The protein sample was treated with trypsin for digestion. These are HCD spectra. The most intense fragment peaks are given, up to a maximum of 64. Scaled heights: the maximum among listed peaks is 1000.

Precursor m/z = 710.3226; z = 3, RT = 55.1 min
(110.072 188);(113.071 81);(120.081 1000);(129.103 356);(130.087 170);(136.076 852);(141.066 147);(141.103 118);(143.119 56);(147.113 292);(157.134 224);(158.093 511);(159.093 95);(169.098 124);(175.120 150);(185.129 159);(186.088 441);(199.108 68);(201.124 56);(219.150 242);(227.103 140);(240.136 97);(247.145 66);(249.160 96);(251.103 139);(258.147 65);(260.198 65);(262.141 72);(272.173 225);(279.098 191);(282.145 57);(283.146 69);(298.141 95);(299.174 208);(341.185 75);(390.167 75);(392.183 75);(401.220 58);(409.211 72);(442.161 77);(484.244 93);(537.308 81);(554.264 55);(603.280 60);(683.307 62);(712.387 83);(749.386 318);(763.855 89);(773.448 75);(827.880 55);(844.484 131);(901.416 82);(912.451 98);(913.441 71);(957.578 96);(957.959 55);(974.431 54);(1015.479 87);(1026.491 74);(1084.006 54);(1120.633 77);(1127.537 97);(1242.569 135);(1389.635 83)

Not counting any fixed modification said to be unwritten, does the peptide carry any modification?
No, none.

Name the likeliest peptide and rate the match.
#1 NAIYDYFDTNYPDKFDK, probability 0.99

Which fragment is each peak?
- Imm-F, 120.081
- y1-H2O+, 129.103
- y1-NH3+, 130.087
- Imm-Y, 136.076
- y1+, 147.113
- internal AI-CO, 157.134
- a2+, 158.093
- internal AI, 185.129
- b2+, 186.088
- internal YD-CO, 251.103
- y2+, 262.141
- internal YD, 279.098
- b3-NH3+, 282.145
- b3+, 299.174
- internal PDK, 341.185
- y3-NH3+, 392.183
- y3+, 409.211
- internal YDY, 442.161
- y4+, 537.308
- internal PDKFD, 603.280
- y6+, 749.386
- y7+, 912.451
- y8+, 1026.491
- y9+, 1127.537
- y10+, 1242.569
- y11+, 1389.635
Likely also present: APEYLALDDAVIK [z=2] - b2+ 169.098, y2+ 260.198, b3+ 298.141, y7+ 773.448, y8+ 844.484, y10+ 1120.633